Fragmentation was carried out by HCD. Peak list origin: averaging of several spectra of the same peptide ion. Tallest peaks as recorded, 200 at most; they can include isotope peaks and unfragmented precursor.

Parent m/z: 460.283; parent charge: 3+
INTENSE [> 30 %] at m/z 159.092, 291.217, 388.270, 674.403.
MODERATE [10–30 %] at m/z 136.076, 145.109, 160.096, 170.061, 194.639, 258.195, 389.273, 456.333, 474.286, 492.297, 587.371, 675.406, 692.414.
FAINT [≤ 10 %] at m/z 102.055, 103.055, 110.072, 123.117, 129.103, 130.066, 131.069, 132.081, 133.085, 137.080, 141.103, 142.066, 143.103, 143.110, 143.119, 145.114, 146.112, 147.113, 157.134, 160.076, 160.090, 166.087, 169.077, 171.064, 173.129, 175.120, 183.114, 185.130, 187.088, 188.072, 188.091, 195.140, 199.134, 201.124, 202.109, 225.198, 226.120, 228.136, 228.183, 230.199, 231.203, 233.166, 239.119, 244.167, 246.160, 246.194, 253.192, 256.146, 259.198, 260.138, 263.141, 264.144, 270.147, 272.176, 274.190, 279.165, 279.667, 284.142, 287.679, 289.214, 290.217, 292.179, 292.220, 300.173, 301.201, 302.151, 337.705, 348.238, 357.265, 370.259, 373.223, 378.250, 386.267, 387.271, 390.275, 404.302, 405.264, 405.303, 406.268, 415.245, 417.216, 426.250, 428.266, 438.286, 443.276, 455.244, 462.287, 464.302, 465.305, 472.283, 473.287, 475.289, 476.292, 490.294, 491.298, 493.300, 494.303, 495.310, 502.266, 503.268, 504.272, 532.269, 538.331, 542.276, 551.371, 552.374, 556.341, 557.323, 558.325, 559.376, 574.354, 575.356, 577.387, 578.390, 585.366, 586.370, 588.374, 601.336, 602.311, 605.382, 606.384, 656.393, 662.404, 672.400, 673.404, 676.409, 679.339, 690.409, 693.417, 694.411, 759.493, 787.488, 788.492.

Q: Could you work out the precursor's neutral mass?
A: 1377.827 Da. Working: subtract the proton mass 1.00728 from the m/z, then multiply by 3.

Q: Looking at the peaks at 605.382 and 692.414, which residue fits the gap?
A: The two peaks differ by 87.032; this matches serine (S), residue mass 87.032.

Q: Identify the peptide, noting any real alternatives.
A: (itraq4)-IFSLSIWPK(itraq4) [very strong, 99%]

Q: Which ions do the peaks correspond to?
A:
mz,ion
291.22,y_1 +K(itraq4)
388.27,y_2 +P
194.64,y_2^2+
574.35,y_3 +W
287.68,y_3^2+
258.20,b_1 +(itraq4)-I
405.26,b_2 +F
492.30,b_3 +S
605.38,b_4 +L
692.41,b_5 +S
274.19,y_1-NH3
370.26,y_2-H2O
556.34,y_3-H2O
557.32,y_3-NH3
279.17,y_3-NH3^2+
474.29,b_3-H2O
587.37,b_4-H2O
674.40,b_5-H2O
787.49,b_6-H2O
230.20,a_1
464.30,a_3
577.39,a_4
173.13,internal SL-CO
183.11,internal SL-H2O
201.12,internal SL
256.15,internal WP-CO
272.18,internal IW-CO
284.14,internal WP
300.17,internal IW
159.09,imm. W
145.11,cleaved tag
146.11,cleaved tag 13C
160.10,imm. W 13C
195.14,y_2^2+ 13C
231.20,a_1 13C
259.20,b_1 13C
279.67,y_3-NH3^2+ 13C
292.22,y_1 13C
389.27,y_2 13C
390.28,y_2 13C2
406.27,b_2 13C
465.31,a_3 13C
475.29,b_3-H2O 13C
476.29,b_3-H2O 13C2
493.30,b_3 13C
494.30,b_3 13C2
558.33,y_3-NH3 13C
575.36,y_3 13C
578.39,a_4 13C
588.37,b_4-H2O 13C
606.38,b_4 13C
675.41,b_5-H2O 13C
676.41,b_5-H2O 13C2
693.42,b_5 13C
694.41,b_5 13C2
788.49,b_6-H2O 13C

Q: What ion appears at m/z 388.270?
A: The peak at m/z 388.270 is the ion y_2, which here means the last 2 residues (PK), charge 1+.

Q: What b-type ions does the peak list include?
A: b1, b2, b3, b4 and b5.